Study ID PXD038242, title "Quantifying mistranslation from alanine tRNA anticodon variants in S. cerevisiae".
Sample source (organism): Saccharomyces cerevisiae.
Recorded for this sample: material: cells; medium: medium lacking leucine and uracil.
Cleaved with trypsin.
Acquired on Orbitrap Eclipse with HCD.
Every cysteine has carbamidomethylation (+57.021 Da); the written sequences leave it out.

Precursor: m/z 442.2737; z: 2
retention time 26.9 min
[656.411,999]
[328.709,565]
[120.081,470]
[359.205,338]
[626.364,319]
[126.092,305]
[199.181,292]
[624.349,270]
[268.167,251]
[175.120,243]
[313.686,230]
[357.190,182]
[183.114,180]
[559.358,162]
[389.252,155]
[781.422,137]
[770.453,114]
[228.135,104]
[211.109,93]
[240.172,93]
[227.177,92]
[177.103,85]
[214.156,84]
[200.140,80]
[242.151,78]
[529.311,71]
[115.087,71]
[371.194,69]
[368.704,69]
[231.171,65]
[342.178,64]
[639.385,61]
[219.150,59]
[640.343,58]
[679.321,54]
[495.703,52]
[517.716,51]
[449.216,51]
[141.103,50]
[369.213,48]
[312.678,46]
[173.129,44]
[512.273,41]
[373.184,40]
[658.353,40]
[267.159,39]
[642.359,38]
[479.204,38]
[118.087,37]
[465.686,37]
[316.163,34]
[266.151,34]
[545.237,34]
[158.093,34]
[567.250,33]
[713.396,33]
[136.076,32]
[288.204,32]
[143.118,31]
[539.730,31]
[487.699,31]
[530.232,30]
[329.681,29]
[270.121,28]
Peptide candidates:
1) INPK[Acetyl]TIR (secure)
Precursor error: +4.7 ppm; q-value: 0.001; Residues the ladder does not order: none
Peak assignments: 656.41 y5+, 328.71 y5++, 126.09 Imm-K(ac)-NH3, 175.12 y1+, 559.36 y4+, 389.25 y3+, 770.45 y6+, 228.14 b2+, 211.11 b2-NH3+, 200.14 a2+, 639.39 y5-NH3+, 369.21 int PK[Acetyl]T, 158.09 y1-NH3+, 288.20 y2+, 143.12 Imm-K(ac)